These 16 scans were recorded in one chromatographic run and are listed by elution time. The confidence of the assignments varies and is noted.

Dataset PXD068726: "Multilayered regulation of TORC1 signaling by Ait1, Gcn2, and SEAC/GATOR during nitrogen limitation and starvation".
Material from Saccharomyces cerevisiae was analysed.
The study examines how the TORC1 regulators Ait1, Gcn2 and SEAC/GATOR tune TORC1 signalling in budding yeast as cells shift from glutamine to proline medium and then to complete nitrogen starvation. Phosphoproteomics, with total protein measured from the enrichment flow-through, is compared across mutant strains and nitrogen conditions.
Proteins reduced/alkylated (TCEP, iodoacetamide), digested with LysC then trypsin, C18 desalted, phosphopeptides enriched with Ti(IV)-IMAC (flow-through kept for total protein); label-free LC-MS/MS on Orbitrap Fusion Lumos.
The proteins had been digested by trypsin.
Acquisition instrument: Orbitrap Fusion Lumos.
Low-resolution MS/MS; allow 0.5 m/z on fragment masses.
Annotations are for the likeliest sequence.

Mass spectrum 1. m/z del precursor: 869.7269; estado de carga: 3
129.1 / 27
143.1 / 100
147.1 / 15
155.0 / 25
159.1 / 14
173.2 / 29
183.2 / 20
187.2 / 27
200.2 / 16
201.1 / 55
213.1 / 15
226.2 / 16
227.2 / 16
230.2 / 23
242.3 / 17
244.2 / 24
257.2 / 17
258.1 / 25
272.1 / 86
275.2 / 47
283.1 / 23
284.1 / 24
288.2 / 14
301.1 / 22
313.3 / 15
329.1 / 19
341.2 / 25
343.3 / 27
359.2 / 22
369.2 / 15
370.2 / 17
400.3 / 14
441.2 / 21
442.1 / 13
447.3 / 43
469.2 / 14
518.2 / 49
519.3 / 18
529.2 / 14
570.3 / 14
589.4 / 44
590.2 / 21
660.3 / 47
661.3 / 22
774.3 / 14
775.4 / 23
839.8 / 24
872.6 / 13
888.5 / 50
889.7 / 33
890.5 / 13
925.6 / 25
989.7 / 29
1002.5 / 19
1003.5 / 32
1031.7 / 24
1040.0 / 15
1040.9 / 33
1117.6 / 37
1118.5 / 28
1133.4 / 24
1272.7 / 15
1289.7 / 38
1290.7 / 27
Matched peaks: {"129.1": "y(1)-18", "143.1": "b(2)", "147.1": "y(1)", "244.2": "a(3)", "257.2": "y(2)-18", "272.1": "b(3)", "275.2": "y(2)", "343.3": "b(4)", "400.3": "b(5)", "447.3": "y(4)", "518.2": "y(5)", "519.3": "y(5) isotope", "529.2": "b(6)", "589.4": "y(6)", "590.2": "y(6) isotope", "660.3": "y(7)", "661.3": "y(7) isotope", "774.3": "y(8)", "888.5": "y(9)", "889.7": "y(9) isotope", "925.6": "y(19)(2+)", "989.7": "y(21)(2+)", "1003.5": "y(10)", "1040.0": "y(22)(2+)", "1117.6": "y(11)", "1118.5": "y(11) isotope", "1133.4": "y(24)(2+)", "1289.7": "y(13)", "1290.7": "y(13) isotope"}
Sequence: AAEAGETGAATSATEGDNN(deam)NNAAAGDKK [45%]; AAEAGETGAATSATEGDN(deam)NNNAAAGDKK [30%]; AAEAGETGAATSATEGDNNNN(deam)AAAGDKK [15%]; AAEAGETGAATSATEGDNNN(deam)NAAAGDKK [5%]
These differ only in where the modification sits.

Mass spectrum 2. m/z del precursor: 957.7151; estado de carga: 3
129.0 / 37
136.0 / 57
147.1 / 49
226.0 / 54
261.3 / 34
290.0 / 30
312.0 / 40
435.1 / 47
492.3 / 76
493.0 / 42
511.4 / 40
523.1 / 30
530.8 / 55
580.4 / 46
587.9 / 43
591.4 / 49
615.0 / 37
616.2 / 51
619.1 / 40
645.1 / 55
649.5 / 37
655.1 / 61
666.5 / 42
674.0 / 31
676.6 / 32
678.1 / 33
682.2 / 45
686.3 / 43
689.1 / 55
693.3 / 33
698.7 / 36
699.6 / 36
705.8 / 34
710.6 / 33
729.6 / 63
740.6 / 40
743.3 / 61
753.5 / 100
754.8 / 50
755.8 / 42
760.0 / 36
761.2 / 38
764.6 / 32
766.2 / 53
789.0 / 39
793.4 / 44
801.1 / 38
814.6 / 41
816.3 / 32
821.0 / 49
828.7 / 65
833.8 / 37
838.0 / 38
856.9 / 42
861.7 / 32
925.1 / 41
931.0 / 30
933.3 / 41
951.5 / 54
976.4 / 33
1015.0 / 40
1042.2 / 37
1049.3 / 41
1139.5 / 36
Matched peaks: {"129.0": "y(1)-18 or b(2)(2+)", "136.0": "Imm-Y", "147.1": "y(1)", "261.3": "y(2)", "435.1": "y(4)", "492.3": "y(5)", "655.1": "y(6)", "743.3": "b(14)-98(2+)", "925.1": "p-98(3+)", "951.5": "p-18(3+)"}
Sequence: KKS(ph)SYGSNNDDSYGSNNDDSYGSSNK isolated at M+1 [20%]; KKSS(ph)YGSNNDDSYGSNNDDSYGSSNK isolated at M+1 [20%]; KKSSYGS(ph)NNDDSYGSNNDDSYGSSNK isolated at M+1 [15%]; KKSSYGSNNDDS(ph)YGSNNDDSYGSSNK isolated at M+1 [15%]
These differ only in where the modification sits.

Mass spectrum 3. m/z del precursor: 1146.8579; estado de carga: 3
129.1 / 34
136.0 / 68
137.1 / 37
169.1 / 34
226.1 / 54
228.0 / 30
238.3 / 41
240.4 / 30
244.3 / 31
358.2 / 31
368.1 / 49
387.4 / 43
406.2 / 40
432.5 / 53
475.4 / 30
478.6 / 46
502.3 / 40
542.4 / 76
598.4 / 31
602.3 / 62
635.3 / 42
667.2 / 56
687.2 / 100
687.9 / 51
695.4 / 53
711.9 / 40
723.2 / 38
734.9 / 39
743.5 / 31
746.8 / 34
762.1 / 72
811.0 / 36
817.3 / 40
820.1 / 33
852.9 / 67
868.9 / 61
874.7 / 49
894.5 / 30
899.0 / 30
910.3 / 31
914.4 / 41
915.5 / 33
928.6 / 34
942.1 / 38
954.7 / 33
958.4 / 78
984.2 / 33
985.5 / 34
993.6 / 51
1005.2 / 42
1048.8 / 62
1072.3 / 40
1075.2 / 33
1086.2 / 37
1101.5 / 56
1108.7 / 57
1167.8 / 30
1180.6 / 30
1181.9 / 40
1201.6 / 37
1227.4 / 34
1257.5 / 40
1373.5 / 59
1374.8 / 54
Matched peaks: nothing assigned
Sequence: no peptide assigned

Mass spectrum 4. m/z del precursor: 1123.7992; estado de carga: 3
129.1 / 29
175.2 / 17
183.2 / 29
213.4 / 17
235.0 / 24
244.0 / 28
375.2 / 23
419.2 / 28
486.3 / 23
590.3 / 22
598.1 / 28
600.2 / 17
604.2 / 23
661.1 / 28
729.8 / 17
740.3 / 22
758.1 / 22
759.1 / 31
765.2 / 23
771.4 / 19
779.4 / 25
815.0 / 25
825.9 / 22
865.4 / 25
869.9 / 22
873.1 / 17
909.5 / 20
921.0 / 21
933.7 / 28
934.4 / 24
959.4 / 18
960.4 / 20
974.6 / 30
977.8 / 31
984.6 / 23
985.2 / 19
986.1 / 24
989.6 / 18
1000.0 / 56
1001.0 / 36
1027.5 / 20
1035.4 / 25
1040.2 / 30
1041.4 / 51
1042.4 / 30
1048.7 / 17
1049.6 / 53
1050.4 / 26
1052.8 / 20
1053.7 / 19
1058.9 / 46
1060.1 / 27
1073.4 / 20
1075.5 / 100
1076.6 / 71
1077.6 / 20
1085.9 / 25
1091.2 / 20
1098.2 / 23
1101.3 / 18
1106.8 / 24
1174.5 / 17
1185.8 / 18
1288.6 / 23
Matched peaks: {"129.1": "y(1)-18", "235.0": "a(2)", "375.2": "y(3)", "419.2": "b(3)", "590.3": "y(6)", "740.3": "b(6)-18", "758.1": "b(6)", "865.4": "y(9)", "873.1": "b(14)-98(2+)", "909.5": "y(24)(3+)", "960.4": "y(10)-18", "1075.5": "y(11)", "1076.6": "y(11) isotope", "1091.2": "p-98(3+)", "1098.2": "b(17)(2+) or b(18)-98(2+)", "1174.5": "y(12)", "1288.6": "y(13)"}
Sequence: DFRHSDS(ph)YS(ph)ENETNHTNVPISSTGGTNNK isolated at M+1 [15%]; DFRHSDSY(ph)S(ph)ENETNHTNVPISSTGGTNNK isolated at M+1 [15%]; DFRHSDS(ph)Y(ph)SENETNHTNVPISSTGGTNNK isolated at M+1 [15%]; DFRHS(ph)DS(ph)YSENETNHTNVPISSTGGTNNK isolated at M+1 [10%]
These differ only in where the modification sits.

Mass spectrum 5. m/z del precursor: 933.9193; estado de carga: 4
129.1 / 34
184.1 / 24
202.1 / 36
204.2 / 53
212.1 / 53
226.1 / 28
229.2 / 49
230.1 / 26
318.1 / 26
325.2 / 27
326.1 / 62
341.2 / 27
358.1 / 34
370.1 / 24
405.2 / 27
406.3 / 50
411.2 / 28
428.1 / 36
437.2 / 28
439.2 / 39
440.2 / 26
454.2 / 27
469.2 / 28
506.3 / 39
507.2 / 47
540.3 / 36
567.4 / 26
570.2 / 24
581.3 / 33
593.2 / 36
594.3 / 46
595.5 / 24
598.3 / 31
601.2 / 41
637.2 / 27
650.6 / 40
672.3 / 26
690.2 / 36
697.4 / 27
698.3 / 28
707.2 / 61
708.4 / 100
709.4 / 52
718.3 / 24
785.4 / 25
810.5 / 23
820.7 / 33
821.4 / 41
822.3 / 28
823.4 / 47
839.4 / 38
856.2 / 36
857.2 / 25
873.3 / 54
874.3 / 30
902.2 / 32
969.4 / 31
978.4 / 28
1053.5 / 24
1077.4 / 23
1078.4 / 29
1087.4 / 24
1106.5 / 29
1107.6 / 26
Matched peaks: {"129.1": "y(1)-18", "204.2": "y(2)", "212.1": "b(2)-17", "229.2": "b(2)", "318.1": "y(3)", "341.2": "b(3)-17", "358.1": "b(3)", "405.2": "y(4)", "411.2": "y(8)(2+)", "437.2": "b(8)(2+)", "454.2": "b(4)-18", "506.3": "y(5)", "593.2": "y(6)", "601.2": "b(5)", "708.4": "y(7)", "709.4": "y(7) isotope", "821.4": "y(8)", "822.3": "y(8) isotope", "873.3": "b(8)", "874.3": "b(8) isotope", "969.4": "b(9)-17", "1087.4": "b(10)", "1106.5": "y(11)", "1107.6": "y(11) isotope"}
Sequence: NNENESNAITPNNIQQDNSVSNDNGNNIN(deam)STSNGK [30%]; NNENESNAITPNNIQQDNSVSNDNGNNINSTSN(deam)GK [25%]; NNENESNAITPNNIQQDNSVSNDN(deam)GNNINSTSNGK [5%]
These differ only in where the modification sits.

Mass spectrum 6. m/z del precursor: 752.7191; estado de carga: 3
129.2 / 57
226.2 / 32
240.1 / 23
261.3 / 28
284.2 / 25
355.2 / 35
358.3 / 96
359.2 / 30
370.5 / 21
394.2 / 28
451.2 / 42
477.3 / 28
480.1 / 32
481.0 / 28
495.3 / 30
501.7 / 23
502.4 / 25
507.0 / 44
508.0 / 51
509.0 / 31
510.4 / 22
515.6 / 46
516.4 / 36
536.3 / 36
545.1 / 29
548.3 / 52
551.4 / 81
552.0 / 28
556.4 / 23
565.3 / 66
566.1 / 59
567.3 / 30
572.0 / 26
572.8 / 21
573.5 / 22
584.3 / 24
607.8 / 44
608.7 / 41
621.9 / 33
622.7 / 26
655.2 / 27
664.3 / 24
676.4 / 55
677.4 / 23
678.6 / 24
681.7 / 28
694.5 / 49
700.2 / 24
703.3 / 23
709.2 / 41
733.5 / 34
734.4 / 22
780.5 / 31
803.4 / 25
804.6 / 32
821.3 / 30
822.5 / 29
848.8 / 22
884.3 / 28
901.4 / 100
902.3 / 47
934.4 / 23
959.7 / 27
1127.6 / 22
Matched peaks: {"129.2": "y(1)-18", "621.9": "b(10)(2+)", "664.3": "b(6)-17", "1127.6": "y(10)"}
Sequence: KNILPDLS(ph)S(ph)NALETKPARK isolated at M+1 [20%]; VAS(ph)LPYASLKGIGQPWDAFR [10%]
Another sequence also explains some of the peaks.

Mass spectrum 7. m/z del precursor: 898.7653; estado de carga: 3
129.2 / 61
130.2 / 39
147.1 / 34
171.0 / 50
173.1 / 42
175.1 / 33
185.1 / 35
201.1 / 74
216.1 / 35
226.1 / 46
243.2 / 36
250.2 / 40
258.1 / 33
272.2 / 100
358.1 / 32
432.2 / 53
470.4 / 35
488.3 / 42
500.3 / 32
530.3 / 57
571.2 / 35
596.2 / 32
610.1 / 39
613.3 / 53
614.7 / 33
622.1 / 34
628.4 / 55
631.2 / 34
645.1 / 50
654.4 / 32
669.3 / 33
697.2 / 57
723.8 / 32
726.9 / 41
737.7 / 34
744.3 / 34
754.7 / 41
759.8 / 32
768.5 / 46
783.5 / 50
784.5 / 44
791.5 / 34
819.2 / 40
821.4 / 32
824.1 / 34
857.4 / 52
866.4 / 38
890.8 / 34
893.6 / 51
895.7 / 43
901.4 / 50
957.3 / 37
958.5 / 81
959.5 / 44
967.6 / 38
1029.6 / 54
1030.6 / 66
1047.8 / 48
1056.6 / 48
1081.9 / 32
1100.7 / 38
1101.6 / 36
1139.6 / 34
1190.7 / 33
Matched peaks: {"173.1": "a(2)", "175.1": "y(1)", "201.1": "b(2)", "272.2": "y(2)", "500.3": "y(4)", "613.3": "y(5)", "901.4": "y(8)", "958.5": "y(9)", "959.5": "y(9) isotope", "1029.6": "y(10)"}
Sequence: SISS(ph)ENSREQPQQIAGSSNLVEPR isolated at M+1 [30%]; SIS(ph)SENSREQPQQIAGSSNLVEPR isolated at M+1 [30%]; SISSENS(ph)REQPQQIAGSSNLVEPR isolated at M+1 [25%]; S(ph)ISSENSREQPQQIAGSSNLVEPR isolated at M+1 [5%]
These differ only in where the modification sits.

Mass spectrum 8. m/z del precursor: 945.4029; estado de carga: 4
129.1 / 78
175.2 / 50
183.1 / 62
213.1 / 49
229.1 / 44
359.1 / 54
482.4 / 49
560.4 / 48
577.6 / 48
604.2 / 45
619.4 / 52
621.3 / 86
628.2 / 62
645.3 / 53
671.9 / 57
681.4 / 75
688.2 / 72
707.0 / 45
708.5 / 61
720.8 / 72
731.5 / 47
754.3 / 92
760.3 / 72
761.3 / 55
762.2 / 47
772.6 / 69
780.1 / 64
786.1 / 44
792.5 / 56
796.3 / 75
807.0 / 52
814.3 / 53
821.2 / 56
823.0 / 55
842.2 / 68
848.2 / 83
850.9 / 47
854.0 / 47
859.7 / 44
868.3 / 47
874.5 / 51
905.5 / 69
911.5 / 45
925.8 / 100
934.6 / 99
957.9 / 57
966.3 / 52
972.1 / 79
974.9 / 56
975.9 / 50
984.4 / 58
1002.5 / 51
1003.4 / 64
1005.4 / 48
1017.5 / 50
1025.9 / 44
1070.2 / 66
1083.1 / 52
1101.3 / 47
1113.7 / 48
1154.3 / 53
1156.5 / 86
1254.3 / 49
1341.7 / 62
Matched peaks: nothing assigned
Sequence: not identified

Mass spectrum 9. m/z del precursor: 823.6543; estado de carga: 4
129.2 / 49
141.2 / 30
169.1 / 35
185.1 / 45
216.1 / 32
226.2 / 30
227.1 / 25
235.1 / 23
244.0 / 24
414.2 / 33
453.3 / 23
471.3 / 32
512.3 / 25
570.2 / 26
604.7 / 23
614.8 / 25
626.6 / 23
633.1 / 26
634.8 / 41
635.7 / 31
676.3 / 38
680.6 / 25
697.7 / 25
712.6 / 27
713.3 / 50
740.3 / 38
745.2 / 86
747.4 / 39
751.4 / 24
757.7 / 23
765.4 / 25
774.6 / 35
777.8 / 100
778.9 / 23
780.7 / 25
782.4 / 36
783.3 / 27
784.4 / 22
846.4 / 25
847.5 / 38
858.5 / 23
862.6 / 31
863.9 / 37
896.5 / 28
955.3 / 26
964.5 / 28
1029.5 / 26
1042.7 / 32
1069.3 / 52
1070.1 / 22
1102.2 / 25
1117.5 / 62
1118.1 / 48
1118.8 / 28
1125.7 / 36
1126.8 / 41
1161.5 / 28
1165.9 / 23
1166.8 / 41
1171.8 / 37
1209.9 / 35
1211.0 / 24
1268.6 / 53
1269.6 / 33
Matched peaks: {"141.2": "a(2)", "169.1": "b(2)", "512.3": "b(6)-17", "676.3": "y(6) or b(7)", "747.4": "y(7)", "846.4": "y(8)", "964.5": "y(17)-98(2+)", "1069.3": "y(18)(2+) or y(19)-98(2+)", "1118.1": "y(19)(2+)", "1125.7": "y(11)-98", "1166.8": "y(20)(2+) or b(21)(2+)"}
Sequence: APSSVSM(ox)VSPPPLHKNS(ph)RVPS(ph)LVATSESPR isolated at M+1 [80%]

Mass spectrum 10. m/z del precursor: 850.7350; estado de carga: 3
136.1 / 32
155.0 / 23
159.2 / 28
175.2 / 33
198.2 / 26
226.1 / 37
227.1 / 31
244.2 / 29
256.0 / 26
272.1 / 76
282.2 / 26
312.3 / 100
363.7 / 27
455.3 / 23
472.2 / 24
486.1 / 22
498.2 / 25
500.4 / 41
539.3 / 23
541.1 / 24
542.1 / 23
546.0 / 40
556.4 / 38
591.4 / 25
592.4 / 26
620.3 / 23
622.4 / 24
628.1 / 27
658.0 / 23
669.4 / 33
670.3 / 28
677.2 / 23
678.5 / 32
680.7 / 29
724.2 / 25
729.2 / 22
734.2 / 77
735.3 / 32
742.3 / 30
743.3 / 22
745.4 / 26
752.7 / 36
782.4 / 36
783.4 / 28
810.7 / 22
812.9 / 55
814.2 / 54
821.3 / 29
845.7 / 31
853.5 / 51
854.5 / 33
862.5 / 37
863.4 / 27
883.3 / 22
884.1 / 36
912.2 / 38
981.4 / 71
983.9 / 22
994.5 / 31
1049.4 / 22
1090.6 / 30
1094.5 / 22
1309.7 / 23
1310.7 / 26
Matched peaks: {"175.2": "y(1)", "226.1": "b(2)-18", "244.2": "b(2)", "312.3": "y(2)", "500.4": "b(9)(2+)", "539.3": "y(4)-17", "556.4": "y(4)", "669.4": "y(5)", "678.5": "b(12)(2+)", "724.2": "b(6)-18", "742.3": "b(6)", "782.4": "y(6)", "853.5": "y(7)", "854.5": "y(7) isotope", "912.2": "b(8)", "981.4": "b(9)-18", "1094.5": "b(10)-18", "1309.7": "y(11)"}
Sequence: SRS(ph)TDDAVSLQDNNLALLEDHR isolated at M+1 [60%]; SRST(ph)DDAVSLQDNNLALLEDHR isolated at M+1 [35%]
These differ only in where the modification sits.

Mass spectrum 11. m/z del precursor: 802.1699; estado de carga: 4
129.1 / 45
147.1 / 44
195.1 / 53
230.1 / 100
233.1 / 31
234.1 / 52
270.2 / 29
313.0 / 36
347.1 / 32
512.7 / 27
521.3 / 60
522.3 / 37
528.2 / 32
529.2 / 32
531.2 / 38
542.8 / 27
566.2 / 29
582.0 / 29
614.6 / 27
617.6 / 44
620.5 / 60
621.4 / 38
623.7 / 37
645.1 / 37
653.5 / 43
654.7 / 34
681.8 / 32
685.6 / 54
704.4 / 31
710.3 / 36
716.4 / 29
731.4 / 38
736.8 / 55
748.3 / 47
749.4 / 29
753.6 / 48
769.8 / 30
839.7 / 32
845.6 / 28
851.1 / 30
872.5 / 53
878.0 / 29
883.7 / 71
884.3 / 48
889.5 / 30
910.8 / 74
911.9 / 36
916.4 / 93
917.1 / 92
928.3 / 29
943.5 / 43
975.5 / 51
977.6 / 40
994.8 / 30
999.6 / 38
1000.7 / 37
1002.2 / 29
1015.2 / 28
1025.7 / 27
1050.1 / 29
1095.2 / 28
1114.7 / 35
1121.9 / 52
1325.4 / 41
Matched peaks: {"129.1": "y(1)-18", "147.1": "y(1)", "230.1": "b(2)", "234.1": "y(2)", "270.2": "b(4)(2+)", "347.1": "y(3)", "521.3": "y(5)", "620.5": "y(6)", "748.3": "y(7)", "749.4": "y(7) isotope", "851.1": "y(24)-18(3+) or b(15)(2+)", "975.5": "y(9)", "1050.1": "b(19)-18(2+)"}
Sequence: TQT(ph)QPPSHLLSTSRSNTSLLNLQVSSLSK isolated at M+1 [45%]; TQTQPPS(ph)HLLSTSRSNTSLLNLQVSSLSK isolated at M+1 [15%]; T(ph)QTQPPSHLLSTSRSNTSLLNLQVSSLSK isolated at M+1 [10%]; TQTQPPSHLLS(ph)TSRSNTSLLNLQVSSLSK isolated at M+1 [10%]
These differ only in where the modification sits.

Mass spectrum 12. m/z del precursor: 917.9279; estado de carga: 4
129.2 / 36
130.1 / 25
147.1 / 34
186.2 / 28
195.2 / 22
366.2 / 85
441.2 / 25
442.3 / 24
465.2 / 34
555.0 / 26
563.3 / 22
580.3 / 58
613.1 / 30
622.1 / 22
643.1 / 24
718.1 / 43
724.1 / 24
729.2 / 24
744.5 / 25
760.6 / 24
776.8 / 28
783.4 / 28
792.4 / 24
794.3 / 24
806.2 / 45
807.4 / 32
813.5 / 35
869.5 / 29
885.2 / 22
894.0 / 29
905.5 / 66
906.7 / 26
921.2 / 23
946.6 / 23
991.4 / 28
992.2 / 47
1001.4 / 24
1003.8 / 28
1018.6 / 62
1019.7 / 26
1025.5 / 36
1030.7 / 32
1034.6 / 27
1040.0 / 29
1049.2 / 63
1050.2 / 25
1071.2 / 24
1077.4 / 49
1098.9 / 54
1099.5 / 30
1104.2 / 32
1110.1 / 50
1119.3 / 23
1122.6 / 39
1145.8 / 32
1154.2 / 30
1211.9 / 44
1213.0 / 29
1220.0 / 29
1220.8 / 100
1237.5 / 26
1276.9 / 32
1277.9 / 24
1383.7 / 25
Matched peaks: {"129.2": "y(1)-18", "147.1": "y(1)", "366.2": "b(3)", "465.2": "b(4)", "580.3": "b(5)", "792.4": "b(20)(3+)", "806.2": "b(7)", "905.5": "b(8)", "906.7": "b(8) isotope", "1018.6": "b(9)", "1019.7": "b(9) isotope", "1049.2": "y(17)-98(2+)", "1211.9": "y(19)(2+)", "1237.5": "b(21)(2+)"}
Sequence: DLHVDPEVLLNEVDENEERQVNEDRHS(ph)TEK isolated at M+1 [55%]; DLHVDPEVLLNEVDENEERQVNEDRHST(ph)EK isolated at M+1 [40%]
These differ only in where the modification sits.

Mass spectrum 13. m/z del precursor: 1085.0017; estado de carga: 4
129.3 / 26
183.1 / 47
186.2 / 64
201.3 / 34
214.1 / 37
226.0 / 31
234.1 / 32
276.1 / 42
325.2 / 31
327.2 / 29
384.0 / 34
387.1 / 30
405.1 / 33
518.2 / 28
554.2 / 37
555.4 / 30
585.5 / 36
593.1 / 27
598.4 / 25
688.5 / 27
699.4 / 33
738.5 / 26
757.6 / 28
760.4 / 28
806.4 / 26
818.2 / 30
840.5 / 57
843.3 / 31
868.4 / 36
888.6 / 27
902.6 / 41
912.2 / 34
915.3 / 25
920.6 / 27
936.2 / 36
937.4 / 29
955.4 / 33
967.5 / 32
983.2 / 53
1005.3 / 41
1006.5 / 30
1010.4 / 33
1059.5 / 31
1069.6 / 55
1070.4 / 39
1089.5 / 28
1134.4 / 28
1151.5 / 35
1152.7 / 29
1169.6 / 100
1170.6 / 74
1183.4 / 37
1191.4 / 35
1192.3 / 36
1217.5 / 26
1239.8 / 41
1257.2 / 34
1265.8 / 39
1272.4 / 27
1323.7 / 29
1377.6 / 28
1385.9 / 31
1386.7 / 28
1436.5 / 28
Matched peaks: {"186.2": "a(2)", "214.1": "b(2)", "234.1": "y(2)", "585.5": "y(11)(2+)", "738.5": "y(7)-18", "818.2": "y(15)-98(2+)", "843.3": "y(8)", "1005.3": "y(19)-98(2+)", "1134.4": "y(21)-98(2+)", "1169.6": "y(11)", "1170.6": "y(11) isotope", "1183.4": "y(21)(2+)", "1377.6": "y(24)(2+)", "1385.9": "y(25)-98(2+)", "1436.5": "y(26)-98(2+)"}
Sequence: NVNDGNSLDFQYTNQFNEESEASRLLT(ph)PQTSSNHALSK isolated at M+1 [50%]; NVNDGNSLDFQYTNQFNEESEAS(ph)RLLTPQTSSNHALSK isolated at M+1 [25%]; NVNDGNSLDFQYTNQFNEES(ph)EASRLLTPQTSSNHALSK isolated at M+1 [10%]
These differ only in where the modification sits.

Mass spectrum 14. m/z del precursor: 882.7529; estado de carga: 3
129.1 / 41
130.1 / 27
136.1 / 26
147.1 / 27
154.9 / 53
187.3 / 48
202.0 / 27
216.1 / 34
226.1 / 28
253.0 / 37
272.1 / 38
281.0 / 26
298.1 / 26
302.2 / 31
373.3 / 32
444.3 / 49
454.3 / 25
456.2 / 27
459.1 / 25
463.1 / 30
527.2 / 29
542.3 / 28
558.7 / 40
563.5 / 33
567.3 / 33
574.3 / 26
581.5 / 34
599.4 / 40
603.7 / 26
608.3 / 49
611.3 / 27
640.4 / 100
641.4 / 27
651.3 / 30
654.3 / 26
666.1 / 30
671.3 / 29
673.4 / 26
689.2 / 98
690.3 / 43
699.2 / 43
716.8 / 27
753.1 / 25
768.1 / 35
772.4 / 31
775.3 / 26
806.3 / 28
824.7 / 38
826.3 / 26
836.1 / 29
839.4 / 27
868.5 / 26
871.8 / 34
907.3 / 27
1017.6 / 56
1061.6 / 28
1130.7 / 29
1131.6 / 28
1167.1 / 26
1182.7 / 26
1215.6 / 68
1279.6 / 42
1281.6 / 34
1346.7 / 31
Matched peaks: {"129.1": "y(1)-18", "147.1": "y(1)", "202.0": "b(2)", "454.3": "y(9)(2+)", "463.1": "y(5)", "563.5": "y(11)(2+)", "574.3": "y(6)-18", "640.4": "y(13)(2+)", "671.3": "y(7)-18", "689.2": "y(7)", "690.3": "y(7) isotope", "826.3": "y(17)(2+)", "907.3": "y(9)", "1182.7": "y(12)", "1279.6": "y(13)"}
Sequence: NSS(ph)VGKIDLGDTVPGFAAM(ox)PESAASK isolated at M+1 [70%]; NS(ph)SVGKIDLGDTVPGFAAM(ox)PESAASK isolated at M+1 [15%]
These differ only in where the modification sits.

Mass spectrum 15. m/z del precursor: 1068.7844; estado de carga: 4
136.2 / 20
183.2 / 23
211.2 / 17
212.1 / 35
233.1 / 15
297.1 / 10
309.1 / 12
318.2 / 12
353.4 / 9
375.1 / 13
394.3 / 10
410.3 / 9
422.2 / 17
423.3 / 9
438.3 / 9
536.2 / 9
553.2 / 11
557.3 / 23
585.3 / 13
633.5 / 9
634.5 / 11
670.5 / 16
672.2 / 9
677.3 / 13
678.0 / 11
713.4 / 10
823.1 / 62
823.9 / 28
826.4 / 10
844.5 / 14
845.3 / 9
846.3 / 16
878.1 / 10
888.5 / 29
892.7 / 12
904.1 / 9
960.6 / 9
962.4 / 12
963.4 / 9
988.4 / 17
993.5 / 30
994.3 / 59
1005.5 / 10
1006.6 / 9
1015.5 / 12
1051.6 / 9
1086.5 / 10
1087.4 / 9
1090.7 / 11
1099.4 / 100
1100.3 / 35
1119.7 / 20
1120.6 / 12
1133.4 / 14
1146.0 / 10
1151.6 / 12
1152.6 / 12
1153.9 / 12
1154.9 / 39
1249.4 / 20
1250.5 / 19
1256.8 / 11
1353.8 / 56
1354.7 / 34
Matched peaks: {"136.2": "Imm-Y", "823.1": "y(15)(2+)", "846.3": "b(8)-98", "888.5": "y(16)(2+)", "892.7": "y(8)", "993.5": "y(18)(2+)", "1005.5": "y(9)", "1015.5": "b(9)", "1086.5": "b(10) or b(20)(2+)", "1099.4": "y(20)(2+)", "1119.7": "y(10)", "1120.6": "y(10) isotope", "1151.6": "b(11)-98", "1256.8": "y(11)", "1353.8": "y(12)", "1354.7": "y(12) isotope"}
Sequence: KES(ph)PTTYGAAYPYGGPLLQPNPIMPGHPHNISSPIYGIR isolated at M+1 [45%]; KESPTTYGAAYPY(ph)GGPLLQPNPIMPGHPHNISSPIYGIR isolated at M+1 [15%]; KESPT(ph)TYGAAYPYGGPLLQPNPIMPGHPHNISSPIYGIR isolated at M+1 [10%]; KESPTTY(ph)GAAYPYGGPLLQPNPIMPGHPHNISSPIYGIR isolated at M+1 [10%]
These differ only in where the modification sits.

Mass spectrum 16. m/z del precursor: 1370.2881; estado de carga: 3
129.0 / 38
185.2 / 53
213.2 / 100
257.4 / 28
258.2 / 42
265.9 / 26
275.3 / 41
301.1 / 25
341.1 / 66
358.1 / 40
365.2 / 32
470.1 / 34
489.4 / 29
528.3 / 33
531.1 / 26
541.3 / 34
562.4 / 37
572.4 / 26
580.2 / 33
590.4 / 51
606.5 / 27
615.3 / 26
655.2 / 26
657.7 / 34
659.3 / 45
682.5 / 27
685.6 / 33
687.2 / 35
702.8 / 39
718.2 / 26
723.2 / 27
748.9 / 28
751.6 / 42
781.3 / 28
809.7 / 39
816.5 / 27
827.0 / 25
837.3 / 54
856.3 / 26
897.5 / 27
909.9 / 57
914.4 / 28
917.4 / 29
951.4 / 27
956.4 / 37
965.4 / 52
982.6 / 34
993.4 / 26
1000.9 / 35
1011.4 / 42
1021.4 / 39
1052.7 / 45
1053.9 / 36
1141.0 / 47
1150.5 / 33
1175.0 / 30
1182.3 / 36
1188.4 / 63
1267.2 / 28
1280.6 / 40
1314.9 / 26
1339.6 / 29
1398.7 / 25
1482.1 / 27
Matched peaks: {"185.2": "a(2)", "213.2": "b(2)", "275.3": "y(2)", "341.1": "b(3)", "489.4": "y(4)", "572.4": "y(5)-18", "590.4": "y(5)", "856.3": "y(15)(2+)", "965.4": "y(8)", "1021.4": "y(18)(2+)", "1052.7": "y(9)", "1053.9": "y(9) isotope", "1150.5": "b(22)-98(2+)", "1398.7": "b(13)"}
Sequence: IVQTQEGNEPSNTS(ph)EAADDLFANDGNEESDFLTTIKK isolated at M+1 [20%]; IVQTQEGN(deam)EPSNTS(ph)EAADDLFANDGNEESDFLTTIKK [20%]; IVQTQEGNEPS(ph)NTSEAADDLFANDGNEESDFLTTIKK isolated at M+1 [15%]; IVQTQEGNEPSNT(ph)SEAADDLFANDGNEESDFLTTIKK isolated at M+1 [10%]